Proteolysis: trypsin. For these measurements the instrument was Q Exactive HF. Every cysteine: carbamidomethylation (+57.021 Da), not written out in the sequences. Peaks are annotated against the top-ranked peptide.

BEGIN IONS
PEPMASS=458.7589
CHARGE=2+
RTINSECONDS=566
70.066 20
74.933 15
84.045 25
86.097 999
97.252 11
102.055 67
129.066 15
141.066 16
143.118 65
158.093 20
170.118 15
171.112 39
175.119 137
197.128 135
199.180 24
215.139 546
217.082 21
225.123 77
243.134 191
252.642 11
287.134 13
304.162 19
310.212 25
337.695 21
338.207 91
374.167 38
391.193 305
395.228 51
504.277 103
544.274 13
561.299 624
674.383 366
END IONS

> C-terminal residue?
R, arginine.

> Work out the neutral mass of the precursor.
915.503 Da; that is (m/z − 1.00728) times 2.

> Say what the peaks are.
y(1) 175.119 | y(2) 304.162 | y(3) 391.193 | y(4) 504.277 | y(4)^2 252.642 | y(5) 561.299 | y(6) 674.383 | y(6)^2 337.695 | b(2) 243.134 | y(1)-NH3 158.093 | y(2)-NH3 287.134 | y(3)-NH3 374.167 | y(5)-NH3 544.274 | b(2)-H2O 225.123 | b(3)-H2O 338.207 | b(4)-H2O 395.228 | a(1) 102.055 | a(2) 215.139 | internal LG-CO 143.118 | internal LG 171.112 | internal SE 217.082 | Imm-E-H2O 84.045 | Imm-L/I 86.097

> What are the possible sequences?
ELLGISER
Confidence: 99%

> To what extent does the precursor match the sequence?
The deviation from the calculated m/z of 458.7585 is +0.8 ppm.

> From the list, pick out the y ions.
y1, y2, y3, y4, y5 and y6.

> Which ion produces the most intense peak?
The peak at m/z 86.097 belongs to Imm-L/I, i.e. the immonium ion of leucine or isoleucine.

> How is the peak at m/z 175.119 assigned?
That's y(1) at m/z 175.119, in other words the last residue (R), charge 1+.